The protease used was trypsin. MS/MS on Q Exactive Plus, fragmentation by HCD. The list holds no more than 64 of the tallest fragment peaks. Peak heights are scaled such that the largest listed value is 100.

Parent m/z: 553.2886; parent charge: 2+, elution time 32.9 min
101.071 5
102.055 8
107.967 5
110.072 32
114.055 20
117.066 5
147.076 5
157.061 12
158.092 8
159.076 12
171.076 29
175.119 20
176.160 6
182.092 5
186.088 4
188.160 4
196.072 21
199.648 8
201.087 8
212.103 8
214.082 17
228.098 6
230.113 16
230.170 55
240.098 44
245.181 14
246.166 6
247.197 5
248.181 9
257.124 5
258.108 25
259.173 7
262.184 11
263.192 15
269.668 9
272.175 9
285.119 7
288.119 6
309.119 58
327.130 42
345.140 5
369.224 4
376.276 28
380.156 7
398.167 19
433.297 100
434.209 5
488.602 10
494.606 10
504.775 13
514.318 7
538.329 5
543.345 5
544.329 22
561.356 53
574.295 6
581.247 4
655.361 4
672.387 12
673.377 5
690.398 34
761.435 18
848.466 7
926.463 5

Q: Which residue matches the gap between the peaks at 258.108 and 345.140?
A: Observed 87.032, residue mass 87.032, matched to serine (S).

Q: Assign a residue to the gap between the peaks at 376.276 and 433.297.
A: For a gap of 57.021, the match is glycine (G), with residue mass 57.021.

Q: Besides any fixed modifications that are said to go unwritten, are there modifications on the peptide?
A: Yes. To be listed: acetylation on the N-terminus and a TMT 6/10/11-plex tag on K9.

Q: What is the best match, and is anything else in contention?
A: (+42.01)-AGSSAEQGK(+229.16)
Assignment confidence: near certain

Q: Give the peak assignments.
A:
- y1, 376.276
- y2, 433.297
- y3, 561.356
- y4, 690.398
- y5, 761.435
- y6, 848.466
- b1, 114.055
- b2, 171.076
- b3, 258.108
- b4, 345.140
- y3-H2O, 543.345
- y3-NH3, 544.329
- y4-H2O, 672.387
- y4-NH3, 673.377
- b3-H2O, 240.098
- b4-H2O, 327.130
- b5-H2O, 398.167
- a3, 230.113
- int(QG-CO), 158.092
- int(SA), 159.076
- int(QG), 186.088
- int(AE), 201.087
- int(SAE), 288.119
- Imm-Q, 101.071
- Imm-E, 102.055
- intact tag, 230.170

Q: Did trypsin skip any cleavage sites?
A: None.

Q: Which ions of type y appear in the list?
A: y1, y2, y3, y4, y5 and y6.

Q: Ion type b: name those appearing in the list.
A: b1, b2, b3 and b4.